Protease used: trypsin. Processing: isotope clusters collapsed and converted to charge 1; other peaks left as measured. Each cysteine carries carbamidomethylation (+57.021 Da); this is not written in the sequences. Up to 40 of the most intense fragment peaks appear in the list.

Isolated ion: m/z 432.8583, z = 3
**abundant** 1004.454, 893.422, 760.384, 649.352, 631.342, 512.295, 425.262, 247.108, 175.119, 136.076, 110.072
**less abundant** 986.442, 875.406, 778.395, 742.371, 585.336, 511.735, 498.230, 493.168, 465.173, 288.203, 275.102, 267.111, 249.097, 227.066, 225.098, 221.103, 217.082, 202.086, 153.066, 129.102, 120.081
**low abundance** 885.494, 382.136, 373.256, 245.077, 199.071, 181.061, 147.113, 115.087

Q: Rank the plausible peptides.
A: {"[-17.0265]-QYEDEHSHLR": 0.99}

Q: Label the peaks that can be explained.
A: [(136.076, "immonium Y"), (247.108, "a2"), (512.295, "y4"), (110.072, "immonium H"), (649.352, "y5"), (1004.454, "y8-H2O"), (175.119, "y1"), (760.384, "y6-H2O"), (425.262, "y3"), (631.342, "y5-H2O"), (893.422, "y7"), (288.203, "y2"), (778.395, "y6"), (225.098, "internal-HS"), (275.102, "b2"), (875.406, "y7-H2O"), (511.735, "y8²⁺"), (217.082, "internal-ED-CO"), (227.066, "internal-ED-H2O"), (245.077, "internal-ED"), (382.136, "internal-DEH")]

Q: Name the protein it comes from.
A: Laminin subunit gamma-1 (LOC118261874, A0A9R0CTG2, Spodoptera frugiperda), residues 1592 to 1601 (shared; other genes: 1).

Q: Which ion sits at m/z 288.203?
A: It is y2 at m/z 288.203: the last 2 residues (LR), charge 1+.

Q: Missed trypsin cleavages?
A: Zero missed sites.

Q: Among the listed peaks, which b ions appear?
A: b2.